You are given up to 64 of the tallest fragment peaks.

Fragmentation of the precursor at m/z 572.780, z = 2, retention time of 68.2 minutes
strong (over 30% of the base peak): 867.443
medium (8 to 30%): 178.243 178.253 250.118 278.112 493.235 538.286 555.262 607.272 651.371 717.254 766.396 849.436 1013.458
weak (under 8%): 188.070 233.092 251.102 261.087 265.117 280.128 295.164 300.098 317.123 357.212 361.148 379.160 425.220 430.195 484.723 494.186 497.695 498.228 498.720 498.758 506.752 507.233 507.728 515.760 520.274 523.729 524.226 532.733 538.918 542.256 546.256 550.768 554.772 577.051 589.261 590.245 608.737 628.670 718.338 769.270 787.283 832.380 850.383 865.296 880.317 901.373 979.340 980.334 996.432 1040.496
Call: NYTDIKDYL
Probability correct: 99%
Modified residues: none; Explained intensity: 67%; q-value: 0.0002; Protein: NAD-capped RNA hydrolase NUDT12 (NUDT12, Q9BQG2); Species: Homo sapiens
Ions assigned: 250.12 a2 | 261.09 b2-NH3 | 265.12 internal YT | 278.11 b2 | 295.16 y2 | 357.21 internal DIK | 361.15 b3-H2O | 379.16 b3 | 425.22 y7-H2O++ | 494.19 b4 | 498.23 b8-H2O++ | 498.72 b8-NH3++ | 506.75 y8-H2O++ | 507.23 b8++ | 515.76 y8++ | 520.27 y4-H2O | 538.29 y4 | 589.26 b5-H2O | 590.25 b5-NH3 | 607.27 b5 | 651.37 y5 | 718.34 b6-NH3 | 766.40 y6 | 832.38 b7-H2O | 849.44 y7-H2O | 850.38 b7 | 867.44 y7 | 996.43 b8-NH3 | 1013.46 b8

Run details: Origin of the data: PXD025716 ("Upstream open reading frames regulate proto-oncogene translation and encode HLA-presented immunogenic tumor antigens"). organism=Homo sapiens. Sample details: material: CD34-enriched hematopoietic progenitor cells from mobilized blood; clinical group: benign (no hematological malignancy); extract: HLA class I peptides (W6/32 immunoaffinity); method: nano-LC-MS/MS, Orbitrap Fusion Lumos, CID, positive. Undigested sample; no protease applied. The experiment used CID for fragmentation.